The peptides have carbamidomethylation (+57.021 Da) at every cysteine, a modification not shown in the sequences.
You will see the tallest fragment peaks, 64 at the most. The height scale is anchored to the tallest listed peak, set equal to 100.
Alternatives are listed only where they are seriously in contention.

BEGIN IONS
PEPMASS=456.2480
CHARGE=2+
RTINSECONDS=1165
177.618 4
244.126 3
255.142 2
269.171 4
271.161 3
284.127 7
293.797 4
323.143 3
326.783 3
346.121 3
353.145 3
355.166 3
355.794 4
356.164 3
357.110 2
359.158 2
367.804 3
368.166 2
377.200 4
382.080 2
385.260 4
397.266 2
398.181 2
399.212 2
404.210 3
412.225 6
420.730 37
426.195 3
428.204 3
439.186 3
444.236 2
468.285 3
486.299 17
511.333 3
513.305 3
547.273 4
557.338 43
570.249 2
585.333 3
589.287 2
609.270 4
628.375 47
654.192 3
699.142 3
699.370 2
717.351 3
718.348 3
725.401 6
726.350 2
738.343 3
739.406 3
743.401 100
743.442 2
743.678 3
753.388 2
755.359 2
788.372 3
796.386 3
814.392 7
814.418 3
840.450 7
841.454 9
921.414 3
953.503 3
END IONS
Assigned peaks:
385.260 y3 +LPR
486.299 y4 +T
557.338 y5 +A
628.375 y6 +A
743.401 y7 +D
840.450 y8 +P
420.730 y8^2
284.127 b3 +APD
355.166 b4 +A
426.195 b5 +A
255.142 y2-NH3
468.285 y4-H2O
725.401 y7-H2O
412.225 y8-NH3^2
244.126 internal AAT
Candidate sequences:
1. APDAATLPR 99%
Mods: none
Molecular formula: C39H66N12O13
Precursor error: -6.3 ppm
Share of listed intensity explained: 66%
Bond coverage: 6 of 8
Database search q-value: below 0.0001
Protein match: Nicastrin (NCSTN, F1MT12)
Residues: 371-379
Taxon: Bos taurus
Observed mass: 910.481 Da

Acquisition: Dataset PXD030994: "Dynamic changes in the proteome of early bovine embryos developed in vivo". The specimen is from Bos taurus. The study follows proteome changes across preimplantation development of bovine embryos produced in vivo in superovulated, inseminated donor cows. Pools of embryos at successive stages (8-12 cell, morula, compact morula, blastocyst in these runs) were compared by label-free spectral counting, with pairwise comparisons between consecutive stages. Peptides were generated by digestion with trypsin. The instrument was timsTOF Pro.